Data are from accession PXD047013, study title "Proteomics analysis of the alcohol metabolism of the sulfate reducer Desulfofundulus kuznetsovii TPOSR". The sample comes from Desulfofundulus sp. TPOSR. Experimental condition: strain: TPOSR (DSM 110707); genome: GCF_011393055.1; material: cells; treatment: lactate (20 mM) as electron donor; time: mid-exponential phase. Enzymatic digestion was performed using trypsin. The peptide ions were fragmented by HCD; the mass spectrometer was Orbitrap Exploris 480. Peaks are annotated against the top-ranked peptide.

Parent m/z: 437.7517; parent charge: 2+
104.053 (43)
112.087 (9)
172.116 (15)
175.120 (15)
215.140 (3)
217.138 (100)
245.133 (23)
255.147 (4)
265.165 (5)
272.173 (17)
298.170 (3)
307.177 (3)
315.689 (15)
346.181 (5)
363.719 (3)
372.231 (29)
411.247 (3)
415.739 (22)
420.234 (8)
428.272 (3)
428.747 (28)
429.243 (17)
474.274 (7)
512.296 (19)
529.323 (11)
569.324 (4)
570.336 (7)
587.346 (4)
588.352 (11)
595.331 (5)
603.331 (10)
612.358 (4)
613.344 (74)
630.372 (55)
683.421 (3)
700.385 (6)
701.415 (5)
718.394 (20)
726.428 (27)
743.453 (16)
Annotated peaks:
| m/z | ion |
|---|---|
| 217.138 | a2+ |
| 613.344 | y5-NH3+ |
| 630.372 | y5+ |
| 104.053 | M immonium |
| 372.231 | y6++ |
| 428.747 | parent-H2O++ |
| 726.428 | y6-NH3+ |
| 245.133 | b2+ |
| 512.296 | y4-NH3+ |
| 272.173 | y2+ |
| 429.243 | parent-NH3++ |
| 743.453 | y6+ |
| 175.120 | y1+ |
| 315.689 | y5++ |
| 529.323 | y4+ |
| 603.331 | b5+ |
| 112.087 | R-NH3 immonium |
| 700.385 | b6+ |
| 346.181 | b3+ |
| 265.165 | y4++ |
| 612.358 | y5-H2O+ |
| 255.147 | y2-NH3+ |
| 307.177 | y5-NH3++ |
| 411.247 | y3-NH3+ |
| 428.272 | y3+ |
| 363.719 | y6-NH3++ |
| 215.140 | internal LT |
Matches: {"MLTTRPR": "99%"}
Chemical formula: C36H67N13O10S
Calculated monoisotopic mass: 873.4855 Da
Order not fixed by the main ion series: none